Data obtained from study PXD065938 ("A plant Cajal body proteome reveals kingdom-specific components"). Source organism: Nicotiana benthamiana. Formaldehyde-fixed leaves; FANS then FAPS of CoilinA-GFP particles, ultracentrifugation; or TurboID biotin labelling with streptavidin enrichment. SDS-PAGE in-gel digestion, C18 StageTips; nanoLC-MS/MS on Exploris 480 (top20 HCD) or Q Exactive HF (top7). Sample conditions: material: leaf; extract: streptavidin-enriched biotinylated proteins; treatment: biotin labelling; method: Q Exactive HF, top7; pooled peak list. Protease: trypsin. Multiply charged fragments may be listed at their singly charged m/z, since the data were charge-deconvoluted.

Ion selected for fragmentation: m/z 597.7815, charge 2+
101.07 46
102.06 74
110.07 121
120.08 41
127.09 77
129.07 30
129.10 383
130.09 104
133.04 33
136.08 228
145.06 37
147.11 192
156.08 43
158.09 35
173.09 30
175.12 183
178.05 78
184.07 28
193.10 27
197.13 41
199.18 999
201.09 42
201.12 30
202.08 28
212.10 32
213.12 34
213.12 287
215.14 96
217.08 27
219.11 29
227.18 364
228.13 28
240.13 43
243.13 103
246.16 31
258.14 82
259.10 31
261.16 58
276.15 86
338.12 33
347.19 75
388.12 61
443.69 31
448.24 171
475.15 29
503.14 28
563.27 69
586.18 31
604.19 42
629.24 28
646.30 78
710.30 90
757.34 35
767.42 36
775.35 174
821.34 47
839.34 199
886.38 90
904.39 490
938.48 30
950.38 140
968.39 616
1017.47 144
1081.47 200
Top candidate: ILEEM(+15.99)DTAEK - very strong
Modifications: oxidation on M5
Calculated mass: 1193.5486 Da
Precursor error: -0.1 ppm
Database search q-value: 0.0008
Neutral mass: 1193.548 Da
Order not fixed by the main ion series: none
Assignments: y1 147.11, y2 276.15, y3 347.19, y4 448.24, y5 563.27, y6 710.30, y7 839.34, y8 968.39, y9 1081.47, b2 227.18, y1-H2O 129.10, y1-NH3 130.09, y2-H2O 258.14, y6-CH4SO 646.30, y7-CH4SO 775.35, y7-H2O 821.34, y8-CH4SO 904.39, y8-H2O 950.38, y9-CH4SO 1017.47, a2 199.18, TA internal 173.09, AE internal 201.09, LE-CO internal 215.14, DT internal 217.08, LE internal 243.13, immonium E 102.06